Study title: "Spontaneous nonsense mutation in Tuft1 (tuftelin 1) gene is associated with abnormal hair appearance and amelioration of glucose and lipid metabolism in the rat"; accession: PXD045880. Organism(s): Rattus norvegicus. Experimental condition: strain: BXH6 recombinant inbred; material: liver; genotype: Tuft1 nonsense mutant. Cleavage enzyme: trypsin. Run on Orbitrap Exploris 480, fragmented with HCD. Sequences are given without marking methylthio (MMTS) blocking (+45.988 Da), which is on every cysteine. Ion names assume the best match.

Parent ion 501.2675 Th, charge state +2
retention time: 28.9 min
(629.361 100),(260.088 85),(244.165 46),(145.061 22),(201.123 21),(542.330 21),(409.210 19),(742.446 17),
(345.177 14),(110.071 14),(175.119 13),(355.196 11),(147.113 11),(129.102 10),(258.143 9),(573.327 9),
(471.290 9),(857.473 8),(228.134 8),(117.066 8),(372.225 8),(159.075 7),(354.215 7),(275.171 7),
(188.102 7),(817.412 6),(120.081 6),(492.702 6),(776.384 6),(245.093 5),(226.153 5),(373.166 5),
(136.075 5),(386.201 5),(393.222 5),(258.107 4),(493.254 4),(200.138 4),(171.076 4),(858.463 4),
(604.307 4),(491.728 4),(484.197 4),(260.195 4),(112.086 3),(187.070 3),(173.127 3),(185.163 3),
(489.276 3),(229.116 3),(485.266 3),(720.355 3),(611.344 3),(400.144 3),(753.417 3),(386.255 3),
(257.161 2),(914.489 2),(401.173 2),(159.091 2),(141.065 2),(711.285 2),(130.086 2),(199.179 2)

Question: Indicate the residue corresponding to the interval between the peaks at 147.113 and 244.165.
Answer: The residue mass of proline (P) is 97.053, which matches the gap of 97.052.

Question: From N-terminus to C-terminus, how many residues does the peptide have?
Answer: A total of 10 residues.

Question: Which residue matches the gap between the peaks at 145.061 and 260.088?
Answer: It works out to 115.027, which fits aspartate (D) (residue mass 115.027).

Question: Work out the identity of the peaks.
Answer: y1+ +K 147.113 | y2+ +P 244.165 | y3+ +Q 372.225 | y4+ +V 471.290 | y5+ +A 542.330 | y6+ +S 629.361 | y7+ +I 742.446 | y8+ +D 857.473 | y9+ +G 914.489 | b2+ +SG 145.061 | b3+ +D 260.088 | y1-H2O+ 129.102 | y1-NH3+ 130.086 | y2-H2O+ 226.153 | y3-H2O+ 354.215 | y3-NH3+ 355.196 | a2+ 117.066 | int(SA-H2O) 141.065 | int(SA) 159.075 | int(IS-CO) 173.127 | int(VQ-CO) 200.138 | int(IS) 201.123 | int(VQ) 228.134 | int(DI) 229.116 | int(SAV) 258.143 | int(SAVQ) 386.201

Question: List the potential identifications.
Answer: SGDISAVQPK
Est. probability: 99%

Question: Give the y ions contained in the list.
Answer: y1, y2, y3, y4, y5, y6, y7, y8 and y9.

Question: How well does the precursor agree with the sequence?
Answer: The computed m/z is 501.2667; the error is therefore +1.5 ppm.